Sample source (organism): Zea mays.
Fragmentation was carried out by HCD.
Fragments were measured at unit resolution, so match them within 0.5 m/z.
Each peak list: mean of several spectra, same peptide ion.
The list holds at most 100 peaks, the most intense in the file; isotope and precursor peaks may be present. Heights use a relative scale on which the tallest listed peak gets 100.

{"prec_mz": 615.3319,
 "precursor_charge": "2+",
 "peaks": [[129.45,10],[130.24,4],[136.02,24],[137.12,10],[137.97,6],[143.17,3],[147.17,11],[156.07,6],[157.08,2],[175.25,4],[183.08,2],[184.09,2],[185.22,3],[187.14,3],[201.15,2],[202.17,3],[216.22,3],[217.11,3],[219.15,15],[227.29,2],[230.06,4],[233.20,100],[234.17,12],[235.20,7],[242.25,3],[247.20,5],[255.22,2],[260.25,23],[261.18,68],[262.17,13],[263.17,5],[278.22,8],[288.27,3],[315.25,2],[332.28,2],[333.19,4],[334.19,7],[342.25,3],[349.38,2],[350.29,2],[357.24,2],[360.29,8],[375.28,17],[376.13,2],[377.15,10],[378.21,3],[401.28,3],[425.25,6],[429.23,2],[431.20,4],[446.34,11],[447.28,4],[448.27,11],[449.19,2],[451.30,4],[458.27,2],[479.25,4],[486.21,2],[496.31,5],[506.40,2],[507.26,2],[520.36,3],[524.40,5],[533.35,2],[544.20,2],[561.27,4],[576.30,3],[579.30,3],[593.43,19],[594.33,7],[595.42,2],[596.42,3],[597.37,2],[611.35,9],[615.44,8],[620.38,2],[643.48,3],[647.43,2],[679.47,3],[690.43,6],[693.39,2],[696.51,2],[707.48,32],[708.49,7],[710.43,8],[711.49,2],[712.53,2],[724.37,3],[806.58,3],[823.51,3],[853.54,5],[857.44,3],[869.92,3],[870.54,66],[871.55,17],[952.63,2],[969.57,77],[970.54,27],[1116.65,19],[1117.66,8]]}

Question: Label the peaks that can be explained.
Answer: 147.17 y1 +K, 260.25 y2 +L, 375.28 y3 +D, 446.34 y4 +A, 593.43 y5 +F, 707.48 y6 +N, 870.54 y7 +Y, 969.57 y8 +V, 1116.65 y9 +F, 261.18 b2 +IF, 360.29 b3 +V, 970.54 b8, 242.25 y2-H2O, 357.24 y3-H2O, 690.43 y6-NH3, 342.25 b3-H2O, 620.38 b5-NH3, 233.20 a2, 332.28 a3, 136.02 immonium Y, 376.13 y3+i, 447.28 y4+i, 594.33 y5+i, 708.49 y6+i, 871.55 y7+i, 1117.66 y9+i

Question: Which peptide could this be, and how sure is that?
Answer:
1. IFVYNFADLK, very high

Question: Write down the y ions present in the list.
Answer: y1, y2, y3, y4, y5, y6, y7, y8 and y9.